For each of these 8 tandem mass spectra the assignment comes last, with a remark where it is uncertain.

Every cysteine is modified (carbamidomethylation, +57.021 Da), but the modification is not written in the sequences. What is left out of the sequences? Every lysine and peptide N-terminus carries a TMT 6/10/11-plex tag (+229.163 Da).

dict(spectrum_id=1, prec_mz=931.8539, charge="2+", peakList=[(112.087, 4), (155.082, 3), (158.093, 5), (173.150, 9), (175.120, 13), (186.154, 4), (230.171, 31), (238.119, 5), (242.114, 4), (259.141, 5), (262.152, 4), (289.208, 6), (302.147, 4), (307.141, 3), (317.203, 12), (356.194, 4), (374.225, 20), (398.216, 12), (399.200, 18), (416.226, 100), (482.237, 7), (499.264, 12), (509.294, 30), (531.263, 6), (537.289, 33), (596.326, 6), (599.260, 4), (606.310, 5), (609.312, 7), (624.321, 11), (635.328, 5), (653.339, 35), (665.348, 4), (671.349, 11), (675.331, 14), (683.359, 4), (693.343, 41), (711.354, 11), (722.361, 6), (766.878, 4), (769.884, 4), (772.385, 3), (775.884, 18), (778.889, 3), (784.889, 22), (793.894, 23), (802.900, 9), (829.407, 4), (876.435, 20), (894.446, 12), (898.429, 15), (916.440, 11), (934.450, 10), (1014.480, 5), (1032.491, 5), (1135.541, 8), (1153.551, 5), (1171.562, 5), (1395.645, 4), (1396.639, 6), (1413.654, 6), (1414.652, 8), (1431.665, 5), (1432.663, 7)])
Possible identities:
1. SGYSS(+79.97)PGS(+79.97)PGT(+79.97)PGSR | 95%
Chemical formula: C65[13C]4H111N19[15N]O34P3; Intensity explained: 55%; Bond coverage: 7 of 14; Neutral mass: 1861.693 Da
Peak identities: 112.09 [immonium R-NH3], 155.08 [int(PG)], 158.09 [y1-NH3], 175.12 [y1], 230.17 [whole tag], 242.11 [int(PGS)], 262.15 [y2], 289.21 [a1], 302.15 [y3-NH3], 317.20 [b1], 374.23 [b2], 398.22 [y4-H2O], 399.20 [y4-NH3], 416.23 [y4], 499.26 [y5-H3PO4], 509.29 [a3], 537.29 [b3], 596.33 [a4], 606.31 [b4-H2O], 624.32 [b4], 653.34 [y7-H3PO4], 693.34 [b5-H3PO4]

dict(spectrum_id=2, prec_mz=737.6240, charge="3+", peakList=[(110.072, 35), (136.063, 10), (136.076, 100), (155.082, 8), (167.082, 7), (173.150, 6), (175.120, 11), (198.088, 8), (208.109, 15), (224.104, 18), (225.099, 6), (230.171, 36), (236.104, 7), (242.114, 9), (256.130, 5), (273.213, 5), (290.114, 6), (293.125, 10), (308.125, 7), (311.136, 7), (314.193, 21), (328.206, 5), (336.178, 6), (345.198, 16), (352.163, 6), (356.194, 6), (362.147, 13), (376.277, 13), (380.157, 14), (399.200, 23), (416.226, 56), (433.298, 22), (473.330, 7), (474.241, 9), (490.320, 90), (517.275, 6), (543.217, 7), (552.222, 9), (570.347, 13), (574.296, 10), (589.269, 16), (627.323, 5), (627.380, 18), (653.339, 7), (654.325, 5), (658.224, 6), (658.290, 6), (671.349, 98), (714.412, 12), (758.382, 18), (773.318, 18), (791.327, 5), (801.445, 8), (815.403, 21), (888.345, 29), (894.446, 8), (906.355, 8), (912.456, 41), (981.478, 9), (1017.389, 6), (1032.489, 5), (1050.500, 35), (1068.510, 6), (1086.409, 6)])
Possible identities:
1. DEDS(+79.97)DDES(+79.97)QSSHGGK | 85%
2. DEDSDDES(+79.97)QS(+79.97)SHGGK | 5%
3. DEDS(+79.97)DDESQS(+79.97)SHGGK | 5%
Chemical formula: C75[13C]8H131N21[15N]2O43P2; Intensity explained: 33%; Bond coverage: 9 of 14; Neutral mass: 2209.850 Da
Peak identities (top candidate): 110.07 [immonium H], 230.17 [whole tag], 314.19 [y4++], 345.20 [b1], 376.28 [y1], 433.30 [y2], 474.24 [b2], 490.32 [y3], 589.27 [b3], 627.38 [y4], 658.29 [b4-H3PO4], 714.41 [y5], 773.32 [b5-H3PO4], 801.45 [y6], 888.35 [b6-H3PO4], 1017.39 [b7-H3PO4]

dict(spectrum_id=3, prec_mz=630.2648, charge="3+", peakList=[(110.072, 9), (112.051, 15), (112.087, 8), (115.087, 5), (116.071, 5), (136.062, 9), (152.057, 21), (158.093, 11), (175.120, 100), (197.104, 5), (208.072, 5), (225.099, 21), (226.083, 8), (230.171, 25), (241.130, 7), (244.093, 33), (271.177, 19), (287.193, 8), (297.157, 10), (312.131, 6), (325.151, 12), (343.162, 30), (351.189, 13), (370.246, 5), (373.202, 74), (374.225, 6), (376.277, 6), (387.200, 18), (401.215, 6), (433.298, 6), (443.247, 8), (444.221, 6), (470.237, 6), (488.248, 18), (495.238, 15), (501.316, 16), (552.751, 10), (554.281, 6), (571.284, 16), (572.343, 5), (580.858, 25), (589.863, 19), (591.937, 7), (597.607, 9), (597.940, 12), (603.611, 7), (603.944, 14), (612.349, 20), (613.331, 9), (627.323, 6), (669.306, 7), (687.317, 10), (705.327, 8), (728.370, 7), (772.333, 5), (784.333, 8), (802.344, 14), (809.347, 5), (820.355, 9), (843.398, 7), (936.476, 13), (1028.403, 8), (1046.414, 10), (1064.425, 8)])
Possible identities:
1. GSS(+79.97)EDDEDTRTPDR | 95%
2. GS(+79.97)SEDDEDTRTPDR | 5%
Chemical formula: C67[13C]4H115N21[15N]O36P; Intensity explained: 44%; Bond coverage: 8 of 13; Neutral mass: 1887.773 Da
Peak identities (top candidate): 112.09 [immonium R-NH3], 158.09 [y1-NH3], 175.12 [y1], 230.17 [whole tag], 287.19 [b1], 373.20 [y6++], 374.23 [b2], 387.20 [y3], 443.25 [b3-H3PO4], 470.24 [y4-H2O], 488.25 [y4], 495.24 [y8++], 552.75 [y9++], 597.61 [precursor-H3PO4+++], 597.94 [precursor-H3PO4+++ M+1], 627.32 [y5-NH3], 687.32 [b5-H3PO4], 728.37 [y6-NH3], 802.34 [b6-H3PO4], 843.40 [y7-NH3], 1046.41 [b8-H3PO4]

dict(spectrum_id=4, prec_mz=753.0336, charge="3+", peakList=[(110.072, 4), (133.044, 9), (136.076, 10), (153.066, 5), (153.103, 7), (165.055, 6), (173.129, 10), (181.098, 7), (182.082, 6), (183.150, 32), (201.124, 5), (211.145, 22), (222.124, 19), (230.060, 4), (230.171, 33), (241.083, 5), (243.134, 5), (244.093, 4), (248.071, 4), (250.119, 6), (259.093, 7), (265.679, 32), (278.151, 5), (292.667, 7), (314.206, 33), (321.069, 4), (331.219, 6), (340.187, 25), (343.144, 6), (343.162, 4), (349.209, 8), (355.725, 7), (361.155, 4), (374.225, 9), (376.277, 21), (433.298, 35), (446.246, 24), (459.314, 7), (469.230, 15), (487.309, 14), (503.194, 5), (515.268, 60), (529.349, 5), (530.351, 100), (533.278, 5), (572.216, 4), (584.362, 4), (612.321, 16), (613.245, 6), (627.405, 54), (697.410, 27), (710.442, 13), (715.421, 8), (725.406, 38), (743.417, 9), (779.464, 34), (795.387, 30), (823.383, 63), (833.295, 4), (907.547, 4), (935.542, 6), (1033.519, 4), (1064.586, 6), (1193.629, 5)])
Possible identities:
1. TDS(+79.97)PLPLEEAST(+79.97)PPGK | 95%
Chemical formula: C87[13C]8H157N19[15N]2O37P2; Intensity explained: 71%; Bond coverage: 9 of 15; Neutral mass: 2256.079 Da
Peak identities: 183.15 [int(PL-CO)], 211.15 [int(PL)], 230.17 [whole tag], 241.08 [int(EE-H2O)], 243.13 [int(LE)], 259.09 [int(EE)], 265.68 [y3++], 314.21 [y4++], 331.22 [b1], 340.19 [int(PLE)], 355.73 [y5-H3PO4++], 376.28 [y1], 433.30 [y2], 446.25 [b2], 469.23 [int(PLEE)], 515.27 [b3-H3PO4], 530.35 [y3], 612.32 [b4-H3PO4], 613.25 [b3], 627.41 [y4], 710.44 [y5-H3PO4], 725.41 [b5-H3PO4], 795.39 [a5], 823.38 [b5], 935.54 [b7-H3PO4], 1033.52 [b7], 1064.59 [b8-H3PO4], 1193.63 [b9-H3PO4]

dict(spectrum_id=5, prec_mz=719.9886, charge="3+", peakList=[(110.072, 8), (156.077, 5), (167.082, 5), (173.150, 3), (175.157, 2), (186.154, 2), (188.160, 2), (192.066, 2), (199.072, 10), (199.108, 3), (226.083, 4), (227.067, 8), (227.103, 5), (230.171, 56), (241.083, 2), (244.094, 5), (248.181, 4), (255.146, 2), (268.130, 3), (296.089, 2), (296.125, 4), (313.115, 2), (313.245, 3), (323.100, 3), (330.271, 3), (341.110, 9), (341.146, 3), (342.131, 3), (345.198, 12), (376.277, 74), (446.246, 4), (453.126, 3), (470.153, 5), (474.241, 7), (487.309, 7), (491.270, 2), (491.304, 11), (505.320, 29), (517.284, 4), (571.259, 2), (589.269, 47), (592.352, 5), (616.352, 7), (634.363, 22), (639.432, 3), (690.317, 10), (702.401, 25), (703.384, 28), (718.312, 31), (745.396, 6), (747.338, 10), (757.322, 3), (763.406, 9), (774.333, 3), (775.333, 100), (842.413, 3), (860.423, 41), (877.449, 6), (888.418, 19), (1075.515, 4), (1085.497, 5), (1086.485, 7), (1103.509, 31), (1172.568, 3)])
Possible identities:
1. DEDEGIPS(+79.97)ENEEEK | 99%
Chemical formula: C80[13C]8H139N18[15N]2O40P; Intensity explained: 69%; Bond coverage: 11 of 13; Neutral mass: 2156.944 Da
Peak identities: 226.08 [int(EN-H2O)], 230.17 [whole tag], 244.09 [int(EN)], 345.20 [b1], 376.28 [y1], 446.25 [a2], 474.24 [b2], 487.31 [y2-H2O], 505.32 [y2], 571.26 [b3-H2O], 589.27 [b3], 616.35 [y3-H2O], 634.36 [y3], 690.32 [a4], 718.31 [b4], 745.40 [y4-H2O], 747.34 [a5], 757.32 [b5-H2O], 763.41 [y4], 775.33 [b5], 860.42 [y5-NH3], 877.45 [y5], 888.42 [b6], 1075.52 [y7-H3PO4], 1172.57 [y8-H3PO4]

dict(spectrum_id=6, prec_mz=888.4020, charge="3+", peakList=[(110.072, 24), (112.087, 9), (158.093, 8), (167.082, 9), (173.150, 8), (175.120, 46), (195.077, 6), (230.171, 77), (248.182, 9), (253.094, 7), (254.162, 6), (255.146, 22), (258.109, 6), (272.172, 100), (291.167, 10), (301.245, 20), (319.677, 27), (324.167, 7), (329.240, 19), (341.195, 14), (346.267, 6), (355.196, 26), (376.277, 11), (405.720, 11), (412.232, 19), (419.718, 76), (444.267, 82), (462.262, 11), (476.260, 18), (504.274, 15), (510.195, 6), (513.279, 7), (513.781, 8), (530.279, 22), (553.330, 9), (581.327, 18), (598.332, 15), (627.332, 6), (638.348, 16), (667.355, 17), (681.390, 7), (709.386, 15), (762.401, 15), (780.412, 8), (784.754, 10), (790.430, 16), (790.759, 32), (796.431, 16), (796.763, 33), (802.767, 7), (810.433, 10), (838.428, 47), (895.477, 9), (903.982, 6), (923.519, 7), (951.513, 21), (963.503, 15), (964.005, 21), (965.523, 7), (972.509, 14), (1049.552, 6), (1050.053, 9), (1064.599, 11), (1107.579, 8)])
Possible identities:
1. VDHGAEIIT(+79.97)QS(+79.97)PSRSSVAS(+79.97)PR | 35%
2. VDHGAEIITQS(+79.97)PSRS(+79.97)SVAS(+79.97)PR | 15%
3. VDHGAEIITQS(+79.97)PS(+79.97)RSSVAS(+79.97)PR | 15%
4. VDHGAEIITQSPS(+79.97)RS(+79.97)SVAS(+79.97)PR | 10%
Neutral mass: 2662.184 Da
Peak identities (top candidate): 110.07 [immonium H], 112.09 [immonium R-NH3], 158.09 [y1-NH3], 175.12 [y1], 230.17 [whole tag], 253.09 [int(DH)], 254.16 [y2-H2O], 255.15 [y2-NH3], 258.11 [int(GAE)], 272.17 [y2], 291.17 [b3++], 301.25 [a1], 319.68 [b4++], 329.24 [b1], 341.20 [y3-H3PO4], 355.20 [b5++], 412.23 [y4-H3PO4], 419.72 [b6++], 444.27 [b2], 476.26 [b7++], 513.28 [y10-H3PO4++], 513.78 [y10-H3PO4++ M+1], 553.33 [a3], 581.33 [b3], 598.33 [y6-H3PO4], 638.35 [b4], 681.39 [a5], 709.39 [b5], 810.43 [a6], 838.43 [b6], 923.52 [a7], 951.51 [b7], 1064.60 [b8]

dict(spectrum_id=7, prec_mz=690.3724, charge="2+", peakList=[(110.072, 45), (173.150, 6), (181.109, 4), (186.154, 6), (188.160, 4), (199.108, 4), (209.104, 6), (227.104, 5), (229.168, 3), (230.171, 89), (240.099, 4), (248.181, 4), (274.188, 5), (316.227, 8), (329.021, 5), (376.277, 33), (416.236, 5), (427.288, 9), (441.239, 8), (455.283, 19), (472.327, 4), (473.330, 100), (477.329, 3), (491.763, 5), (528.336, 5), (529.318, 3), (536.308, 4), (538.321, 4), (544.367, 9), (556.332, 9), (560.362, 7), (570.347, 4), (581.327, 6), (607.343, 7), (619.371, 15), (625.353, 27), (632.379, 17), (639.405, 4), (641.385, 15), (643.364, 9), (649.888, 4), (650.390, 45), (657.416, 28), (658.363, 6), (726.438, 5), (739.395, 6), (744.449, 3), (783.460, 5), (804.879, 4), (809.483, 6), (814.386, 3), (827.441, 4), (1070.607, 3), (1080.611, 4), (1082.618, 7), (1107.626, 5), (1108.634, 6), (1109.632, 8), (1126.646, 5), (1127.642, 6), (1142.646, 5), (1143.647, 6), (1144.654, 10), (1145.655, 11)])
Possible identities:
1. PQTS(+79.97)PSPK | 95%
Chemical formula: C52[13C]8H101N12[15N]2O20P; Intensity explained: 49%; Bond coverage: 6 of 7; Neutral mass: 1378.730 Da
Peak identities: 230.17 [whole tag], 376.28 [y1], 427.29 [a2], 455.28 [b2], 473.33 [y2], 528.34 [a3], 538.32 [b3-H2O], 556.33 [b3], 560.36 [y3], 625.35 [b4-H3PO4], 639.41 [y4-H2O], 641.39 [precursor-H3PO4++], 657.42 [y4], 726.44 [y5-H3PO4]

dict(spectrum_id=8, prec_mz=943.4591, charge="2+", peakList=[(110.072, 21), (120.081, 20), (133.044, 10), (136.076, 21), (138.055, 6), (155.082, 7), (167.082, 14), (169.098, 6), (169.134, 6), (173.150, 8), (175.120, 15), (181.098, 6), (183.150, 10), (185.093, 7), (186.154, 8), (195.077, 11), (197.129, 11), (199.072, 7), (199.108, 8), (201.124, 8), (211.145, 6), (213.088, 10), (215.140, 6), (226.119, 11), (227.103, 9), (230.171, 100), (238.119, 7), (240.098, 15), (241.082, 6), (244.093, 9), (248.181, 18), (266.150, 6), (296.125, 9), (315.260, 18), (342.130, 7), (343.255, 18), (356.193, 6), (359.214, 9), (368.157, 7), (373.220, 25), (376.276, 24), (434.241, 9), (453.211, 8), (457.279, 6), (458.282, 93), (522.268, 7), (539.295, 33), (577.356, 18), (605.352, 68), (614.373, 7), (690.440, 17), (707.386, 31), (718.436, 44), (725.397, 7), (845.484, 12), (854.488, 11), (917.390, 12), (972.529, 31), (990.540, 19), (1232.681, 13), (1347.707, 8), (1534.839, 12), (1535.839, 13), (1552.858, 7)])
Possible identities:
1. IDFIPVS(+79.97)PAPS(+79.97)PTR | 99%
Chemical formula: C77[13C]4H131N18[15N]O28P2; Intensity explained: 51%; Bond coverage: 6 of 13; Neutral mass: 1884.904 Da
Peak identities: 120.08 [immonium F], 175.12 [y1], 230.17 [whole tag], 266.15 [int(PAP)], 315.26 [a1], 343.26 [b1], 356.19 [y3-NH3], 373.22 [y3], 457.28 [int(FIPV)], 458.28 [b2], 539.30 [y5-H3PO4], 577.36 [a3], 605.35 [b3], 690.44 [a4], 707.39 [y7-H3PO4], 718.44 [b4]

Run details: Source organism: Mus musculus. Islet proteins digested, TMT labeled, sequential TiO2 enrichment of phosphopeptides and formerly sialylated N-linked glycopeptides; LC-MS/MS on Orbitrap Fusion Lumos and Q Exactive HF.